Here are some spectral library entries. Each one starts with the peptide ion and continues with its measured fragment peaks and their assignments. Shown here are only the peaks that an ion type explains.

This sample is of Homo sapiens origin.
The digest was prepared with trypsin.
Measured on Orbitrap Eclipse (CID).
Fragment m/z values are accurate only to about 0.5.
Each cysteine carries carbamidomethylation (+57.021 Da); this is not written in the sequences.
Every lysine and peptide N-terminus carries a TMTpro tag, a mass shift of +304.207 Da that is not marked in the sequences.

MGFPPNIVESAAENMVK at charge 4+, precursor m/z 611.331
MZ 275.80 INT 6 [y2(2+)]
MZ 436.51 INT 5 [b1]
MZ 451.40 INT 100 [y1]
MZ 531.39 INT 24 [b7(2+)]
MZ 550.51 INT 38 [y2]
MZ 551.59 INT 9 [y2 M+1]
MZ 581.16 INT 9 [b8(2+)]
MZ 640.44 INT 44 [b3]
MZ 641.56 INT 9 [b3 M+1]
MZ 645.53 INT 9 [b9(2+)]
MZ 691.63 INT 10 [y10(2+)]
MZ 760.37 INT 8 [b12(2+)]
MZ 853.81 INT 21 [y13(2+)]
MZ 881.84 INT 11 [b14(2+)]
MZ 947.23 INT 17 [b15(2+)]
MZ 948.70 INT 6 [b6]
Match confidence: 99%

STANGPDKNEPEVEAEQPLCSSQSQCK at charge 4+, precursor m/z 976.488
MZ 451.38 INT 10 [y1]
MZ 611.50 INT 22 [y2]
MZ 612.50 INT 5 [y2 M+1]
MZ 678.41 INT 4 [b4]
MZ 739.58 INT 11 [y3]
MZ 740.62 INT 4 [y3 M+1]
MZ 747.51 INT 4 [b9(2+)]
MZ 750.29 INT 23 [y10(2+)]
MZ 812.28 INT 40 [b10(2+)]
MZ 826.63 INT 25 [y4]
MZ 827.62 INT 7 [y4 M+1]
MZ 925.36 INT 9 [b12(2+)]
MZ 1039.44 INT 15 [b14(2+)]
MZ 1041.73 INT 7 [y6]
MZ 1074.99 INT 9 [b15(2+)]
MZ 1128.79 INT 7 [y7]
MZ 1129.74 INT 5 [y7 M+1]
MZ 1203.61 INT 100 [b17(2+)]
Match confidence: 99%

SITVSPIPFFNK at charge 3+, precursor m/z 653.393
MZ 392.33 INT 1 [b1]
MZ 436.48 INT 8 [b6-H2O(2+)]
MZ 445.55 INT 5 [b6(2+)]
MZ 451.41 INT 4 [y1]
MZ 479.06 INT 100 [y5(2+)]
MZ 502.09 INT 11 [b7(2+)]
MZ 550.66 INT 2 [b8(2+)]
MZ 565.49 INT 11 [y2]
MZ 566.47 INT 3 [y2 M+1]
MZ 584.22 INT 16 [y7(2+)]
MZ 627.74 INT 3 [y8(2+)]
MZ 697.82 INT 8 [b10(2+)]
MZ 705.53 INT 4 [b4]
MZ 712.53 INT 5 [y3]
MZ 774.62 INT 4 [b5-H2O]
MZ 775.57 INT 2 [b5-H2O M+1]
MZ 792.64 INT 10 [b5]
MZ 793.64 INT 5 [b5 M+1]
MZ 859.61 INT 1 [y4]
MZ 956.73 INT 14 [y5]
MZ 1002.79 INT 28 [b7]
Match confidence: 99%

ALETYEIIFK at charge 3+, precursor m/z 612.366
MZ 441.97 INT 17 [b5(2+)]
MZ 451.34 INT 100 [y1]
MZ 506.24 INT 16 [b6(2+)]
MZ 563.09 INT 84 [b7(2+)]
MZ 598.43 INT 89 [y2]
MZ 619.57 INT 19 [b8(2+)]
MZ 693.34 INT 56 [b9(2+) or y3-H2O]
MZ 711.49 INT 17 [y3]
MZ 719.63 INT 15 [b4]
MZ 1011.70 INT 17 [b6]
MZ 1012.76 INT 12 [b6 M+1]
Match confidence: 99%

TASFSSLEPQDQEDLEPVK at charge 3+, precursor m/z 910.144
MZ 324.44 INT 3 [y3(2+)]
MZ 451.36 INT 13 [y1]
MZ 564.48 INT 3 [b3]
MZ 647.59 INT 91 [y3]
MZ 648.47 INT 7 [y3 M+1]
MZ 711.49 INT 3 [b4]
MZ 776.57 INT 16 [y4]
MZ 801.68 INT 35 [y11(2+)]
MZ 863.07 INT 6 [b13(2+)]
MZ 866.07 INT 4 [y12(2+)]
MZ 968.22 INT 9 [b15-H2O(2+)]
MZ 977.23 INT 15 [b15(2+)]
MZ 998.77 INT 20 [b7]
MZ 1004.74 INT 4 [y6]
MZ 1032.74 INT 5 [b16-H2O(2+)]
MZ 1041.77 INT 25 [b16(2+)]
MZ 1126.92 INT 8 [y17(2+)]
MZ 1127.80 INT 100 [b8]
MZ 1128.84 INT 4 [b8 M+1]
MZ 1352.94 INT 5 [b10]
MZ 1595.99 INT 4 [b12]
Match confidence: 99%